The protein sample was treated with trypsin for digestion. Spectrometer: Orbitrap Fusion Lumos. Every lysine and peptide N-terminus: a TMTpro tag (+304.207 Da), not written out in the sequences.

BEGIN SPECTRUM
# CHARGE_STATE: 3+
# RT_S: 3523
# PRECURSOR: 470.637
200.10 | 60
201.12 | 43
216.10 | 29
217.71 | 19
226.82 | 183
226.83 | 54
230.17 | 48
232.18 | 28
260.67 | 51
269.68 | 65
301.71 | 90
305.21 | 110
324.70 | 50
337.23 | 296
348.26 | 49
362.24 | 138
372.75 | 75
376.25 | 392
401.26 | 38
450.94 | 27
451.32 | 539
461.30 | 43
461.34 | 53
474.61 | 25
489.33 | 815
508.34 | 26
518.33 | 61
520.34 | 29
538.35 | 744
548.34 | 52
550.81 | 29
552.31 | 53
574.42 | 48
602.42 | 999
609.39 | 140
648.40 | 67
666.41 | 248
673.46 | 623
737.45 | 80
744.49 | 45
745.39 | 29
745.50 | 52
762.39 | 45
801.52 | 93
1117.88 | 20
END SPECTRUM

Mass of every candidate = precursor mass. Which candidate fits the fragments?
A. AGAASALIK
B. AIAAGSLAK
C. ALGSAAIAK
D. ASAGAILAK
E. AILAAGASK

The answer is AILAAGASK, option E.

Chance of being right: 99%
Fragment assignments:
* 602.42 = b3
* 489.33 = b2
* 538.35 = y2
* 673.46 = b4
* 451.32 = y1
* 376.25 = b1
* 666.41 = y4
* 609.39 = y3
* 305.21 = intact tag
* 801.52 = b6
* 737.45 = y5
* 648.40 = y4-H2O
* 269.68 = y2^2+
* 200.10 = AAG internal
* 461.34 = a2
* 260.67 = y2-H2O^2+
* 324.70 = y4-H2O^2+
* 348.26 = a1
* 574.42 = a3
* 744.49 = b5
* 216.10 = GAS internal
* 520.34 = y2-H2O